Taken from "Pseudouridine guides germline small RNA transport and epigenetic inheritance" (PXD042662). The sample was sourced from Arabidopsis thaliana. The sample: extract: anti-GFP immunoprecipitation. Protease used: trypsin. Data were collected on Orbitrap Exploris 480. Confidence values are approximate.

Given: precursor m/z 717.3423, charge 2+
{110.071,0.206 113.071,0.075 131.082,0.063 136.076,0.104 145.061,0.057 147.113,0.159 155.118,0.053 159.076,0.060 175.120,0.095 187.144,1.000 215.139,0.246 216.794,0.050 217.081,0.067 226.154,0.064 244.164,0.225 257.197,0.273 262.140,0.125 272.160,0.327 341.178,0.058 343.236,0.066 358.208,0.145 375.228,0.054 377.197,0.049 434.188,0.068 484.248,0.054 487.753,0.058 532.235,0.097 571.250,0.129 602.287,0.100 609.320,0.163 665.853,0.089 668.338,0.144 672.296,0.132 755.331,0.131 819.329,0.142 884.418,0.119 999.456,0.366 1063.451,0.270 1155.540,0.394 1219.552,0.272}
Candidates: {"TIGVMIM[Oxidation]THGDDK": 0.95}
PTMs: oxidation on M7
Chemical formula: C59H100N16O21S2
Monoisotopic mass: 1432.6690 Da
Mass error: +0.7 ppm
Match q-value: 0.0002
Precursor neutral mass: 1432.670 Da
Order taken from the database: T1-I2, M5-I6, G10-D11
Fragment matches:
ion	m/z
y1	147.113
y2	262.140
y4	434.188
y5	571.250
y6	672.296
y7	819.329
y9	1063.451
y9(2+)	532.235
y11	1219.552
b2	215.139
b3	272.160
y7-CH4SO	755.331
y9-CH4SO	999.456
y11-CH4SO	1155.540
a2	187.144
a3	244.164
Imm-H	110.071